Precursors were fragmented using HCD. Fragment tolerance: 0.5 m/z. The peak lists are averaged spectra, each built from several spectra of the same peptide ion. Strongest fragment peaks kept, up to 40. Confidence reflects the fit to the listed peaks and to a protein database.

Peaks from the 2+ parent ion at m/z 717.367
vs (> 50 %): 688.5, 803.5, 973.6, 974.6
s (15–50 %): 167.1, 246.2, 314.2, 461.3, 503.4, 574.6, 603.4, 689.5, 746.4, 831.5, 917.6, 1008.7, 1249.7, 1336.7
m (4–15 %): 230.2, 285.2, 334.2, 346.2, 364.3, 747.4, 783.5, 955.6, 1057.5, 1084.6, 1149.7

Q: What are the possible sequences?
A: PSFEGLDGGAGSLVK (firm, 99%)

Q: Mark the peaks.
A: 973.6 y11; 688.5 y8; 803.5 y9; 974.6 y11 isotope; 314.2 b3-H2O; 1249.7 y13; 1336.7 y14; 167.1 b2-H2O; 574.6 y6; 461.3 b4; 503.4 y5; 689.5 y8 isotope; 246.2 y2; 603.4 a6; 746.4 b7; 1084.6 y12-H2O; 955.6 y11-H2O; 1057.5 b12-H2O; 747.4 b7 isotope

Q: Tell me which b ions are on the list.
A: b4 and b7.

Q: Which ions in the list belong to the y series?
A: y2, y5, y6, y8, y9, y11, y13 and y14.